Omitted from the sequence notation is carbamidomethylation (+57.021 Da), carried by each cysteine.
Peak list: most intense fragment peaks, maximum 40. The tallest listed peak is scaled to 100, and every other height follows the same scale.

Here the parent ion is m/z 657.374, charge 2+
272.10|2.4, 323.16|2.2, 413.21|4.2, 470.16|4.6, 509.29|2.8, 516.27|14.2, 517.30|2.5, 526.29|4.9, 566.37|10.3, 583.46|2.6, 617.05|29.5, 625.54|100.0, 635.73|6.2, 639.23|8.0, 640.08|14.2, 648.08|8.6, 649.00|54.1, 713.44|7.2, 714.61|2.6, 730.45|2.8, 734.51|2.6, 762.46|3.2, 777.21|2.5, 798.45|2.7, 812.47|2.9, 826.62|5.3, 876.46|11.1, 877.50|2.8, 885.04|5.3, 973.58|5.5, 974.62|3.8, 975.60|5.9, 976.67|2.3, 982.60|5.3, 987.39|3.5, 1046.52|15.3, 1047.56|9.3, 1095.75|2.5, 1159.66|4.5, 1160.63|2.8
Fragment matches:
mz,ion
272.10,y2 +PR
516.27,y4 +PF
762.46,y6 +M(+15.99)V
876.46,y7 +N
975.60,y8 +V
1046.52,y9 +A
1159.66,y10 +L
798.45,b7
517.30,y4 isotope
976.67,y8 isotope
1047.56,y9 isotope
1160.63,y10 isotope
Interpretation: (+26.02)-KLAVNM(+15.99)VPFPR
Confidence: 90%
Mods: an acetaldehyde adduct on the N-terminus and oxidation on M6 | Neutral mass: 1312.733 Da | Order taken from the database: M6-V7, P8-F9, P10-R11

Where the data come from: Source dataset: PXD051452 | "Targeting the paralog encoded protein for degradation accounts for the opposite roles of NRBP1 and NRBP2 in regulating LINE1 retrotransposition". The sample was sourced from Homo sapiens. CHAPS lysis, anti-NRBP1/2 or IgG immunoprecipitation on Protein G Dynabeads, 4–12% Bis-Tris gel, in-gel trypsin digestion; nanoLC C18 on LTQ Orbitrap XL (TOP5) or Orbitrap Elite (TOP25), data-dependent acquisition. Recorded for this sample: strain: MCF-7; material: cells; extract: immunoprecipitate, in-gel trypsin digest. The sample was digested using trypsin. Expect fragment mass errors of up to 0.5 m/z.